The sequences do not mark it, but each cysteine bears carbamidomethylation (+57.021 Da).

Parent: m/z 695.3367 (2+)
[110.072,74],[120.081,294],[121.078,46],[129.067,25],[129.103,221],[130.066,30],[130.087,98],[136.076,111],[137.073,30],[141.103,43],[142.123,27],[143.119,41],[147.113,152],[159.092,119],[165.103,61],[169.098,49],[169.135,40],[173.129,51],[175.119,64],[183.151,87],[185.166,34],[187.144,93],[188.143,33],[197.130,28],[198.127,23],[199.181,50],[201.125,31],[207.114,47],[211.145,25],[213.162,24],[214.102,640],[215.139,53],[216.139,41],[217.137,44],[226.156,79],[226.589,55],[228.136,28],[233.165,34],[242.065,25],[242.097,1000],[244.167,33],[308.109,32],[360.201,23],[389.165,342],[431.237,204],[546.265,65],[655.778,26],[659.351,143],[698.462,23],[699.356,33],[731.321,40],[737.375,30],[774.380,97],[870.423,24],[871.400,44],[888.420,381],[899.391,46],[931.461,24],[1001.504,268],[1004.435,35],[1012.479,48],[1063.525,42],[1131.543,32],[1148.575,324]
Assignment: SVDSLNPFM[+15.9949]HAR - very low, 35%
Peaks accounted for:
[110.072,74] imm. H,[120.081,294] imm. F,[121.078,46] unassigned,[129.067,25] unassigned,[129.103,221] unassigned,[130.066,30] unassigned,[130.087,98] unassigned,[136.076,111] unassigned,[137.073,30] unassigned,[141.103,43] unassigned,[142.123,27] unassigned,[143.119,41] unassigned,[147.113,152] unassigned,[159.092,119] unassigned,[165.103,61] unassigned,[169.098,49] b2-H2O,[169.135,40] unassigned,[173.129,51] unassigned,[175.119,64] y1,[183.151,87] unassigned,[185.166,34] unassigned,[187.144,93] unassigned,[188.143,33] unassigned,[197.130,28] unassigned,[198.127,23] unassigned,[199.181,50] unassigned,[201.125,31] unassigned,[207.114,47] unassigned,[211.145,25] unassigned,[213.162,24] unassigned,[214.102,640] unassigned,[215.139,53] unassigned,[216.139,41] unassigned,[217.137,44] unassigned,[226.156,79] unassigned,[226.589,55] unassigned,[228.136,28] unassigned,[233.165,34] unassigned,[242.065,25] unassigned,[242.097,1000] unassigned,[244.167,33] unassigned,[308.109,32] unassigned,[360.201,23] unassigned,[389.165,342] b4,[431.237,204] unassigned,[546.265,65] unassigned,[655.778,26] unassigned,[659.351,143] unassigned,[698.462,23] unassigned,[699.356,33] unassigned,[731.321,40] unassigned,[737.375,30] unassigned,[774.380,97] y6,[870.423,24] unassigned,[871.400,44] y7-NH3,[888.420,381] y7,[899.391,46] unassigned,[931.461,24] unassigned,[1001.504,268] y8,[1004.435,35] unassigned,[1012.479,48] unassigned,[1063.525,42] unassigned,[1131.543,32] unassigned,[1148.575,324] unassigned

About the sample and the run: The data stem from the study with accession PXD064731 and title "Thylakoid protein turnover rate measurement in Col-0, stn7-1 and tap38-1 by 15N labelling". The sample material stems from Arabidopsis thaliana. The digesting enzyme was trypsin. The peptide ions were fragmented by HCD; the mass spectrometer was Orbitrap Exploris 240.